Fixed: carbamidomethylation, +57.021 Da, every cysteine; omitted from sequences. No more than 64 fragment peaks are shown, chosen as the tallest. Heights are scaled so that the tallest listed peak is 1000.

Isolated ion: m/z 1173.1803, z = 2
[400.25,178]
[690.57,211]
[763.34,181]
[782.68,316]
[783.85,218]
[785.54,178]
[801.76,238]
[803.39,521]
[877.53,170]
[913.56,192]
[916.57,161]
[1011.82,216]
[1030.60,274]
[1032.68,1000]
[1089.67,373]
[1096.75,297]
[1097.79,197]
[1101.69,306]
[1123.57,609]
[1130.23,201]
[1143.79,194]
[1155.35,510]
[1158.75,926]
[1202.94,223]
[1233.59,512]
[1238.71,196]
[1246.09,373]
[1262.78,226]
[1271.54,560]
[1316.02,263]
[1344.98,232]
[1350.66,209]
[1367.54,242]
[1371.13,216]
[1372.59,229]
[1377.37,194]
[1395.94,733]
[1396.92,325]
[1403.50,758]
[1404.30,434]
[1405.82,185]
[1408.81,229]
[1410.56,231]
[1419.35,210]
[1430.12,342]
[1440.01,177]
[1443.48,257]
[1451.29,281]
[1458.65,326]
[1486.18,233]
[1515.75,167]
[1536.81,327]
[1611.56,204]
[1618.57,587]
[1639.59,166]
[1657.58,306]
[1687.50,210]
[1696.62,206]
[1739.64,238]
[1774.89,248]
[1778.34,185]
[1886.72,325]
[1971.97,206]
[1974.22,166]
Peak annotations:
- 1032.68: y10
- 1089.67: y11 +G
- 1202.94: y12 +I
- 1316.02: y13 +I
- 1430.12: y15 +GG
- 690.57: b6
- 803.39: b7 +L
- 916.57: b8 +I
- 1030.60: b10 +GG
- 1143.79: b11 +I
- 1011.82: y21-H2O 2+
- 785.54: b7-H2O
- 1238.71: b12-H2O
Possible peptides:
#1 (carb)-DFLIGTLIGGIIGATTALFLAPK	possible, 40%
Neutral mass: 2344.346 Da

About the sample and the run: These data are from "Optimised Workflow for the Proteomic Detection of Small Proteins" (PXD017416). The sample was taken from Bacillus subtilis subsp. subtilis str. 168. Recorded for this sample: strain: 168 trp+; material: cells; extract: Lys-C digest; method: LTQ Orbitrap Elite, CID. How were the ions fragmented? By CID. MS2 resolution: low (0.5 m/z tolerance).